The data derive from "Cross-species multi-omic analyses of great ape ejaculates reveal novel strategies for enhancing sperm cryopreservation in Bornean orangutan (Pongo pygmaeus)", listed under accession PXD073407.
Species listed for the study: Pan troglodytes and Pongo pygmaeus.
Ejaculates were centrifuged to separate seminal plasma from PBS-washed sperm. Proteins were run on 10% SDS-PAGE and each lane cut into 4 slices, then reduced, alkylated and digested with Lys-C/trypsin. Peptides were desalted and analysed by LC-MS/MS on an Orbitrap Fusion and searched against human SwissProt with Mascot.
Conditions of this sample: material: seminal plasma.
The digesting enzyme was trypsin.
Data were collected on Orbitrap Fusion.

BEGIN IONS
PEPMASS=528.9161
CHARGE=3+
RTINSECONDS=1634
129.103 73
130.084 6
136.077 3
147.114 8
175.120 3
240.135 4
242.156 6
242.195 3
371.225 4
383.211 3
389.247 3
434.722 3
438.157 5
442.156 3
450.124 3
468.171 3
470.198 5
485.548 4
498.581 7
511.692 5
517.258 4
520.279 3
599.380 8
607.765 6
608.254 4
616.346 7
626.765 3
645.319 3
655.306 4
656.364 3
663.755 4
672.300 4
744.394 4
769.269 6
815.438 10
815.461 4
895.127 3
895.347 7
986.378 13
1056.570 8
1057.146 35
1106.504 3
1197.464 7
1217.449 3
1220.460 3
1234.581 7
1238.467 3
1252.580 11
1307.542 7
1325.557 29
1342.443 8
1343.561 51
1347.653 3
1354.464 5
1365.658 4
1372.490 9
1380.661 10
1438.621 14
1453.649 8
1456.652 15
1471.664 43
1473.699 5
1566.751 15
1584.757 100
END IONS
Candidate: LKEC[+57.0215]C[+57.0215]EKPLLEK, carrying a potassium ion in place of a proton (+37.956 Da) at an undetermined site [0.90]
Annotation: 147.114 (y1), 389.247 (y3), 599.380 (y5), 607.765 (y9++), 1343.561 (y10), 672.300 (y10++), 1471.664 (y11), 371.225 (b3), 986.378 (b7), 655.306 (b10++), 1438.621 (b11), 129.103 (y1-H2O), 130.084 (y1-NH3), 1325.557 (y10-H2O), 1453.649 (y11-H2O), 1584.757 (prec)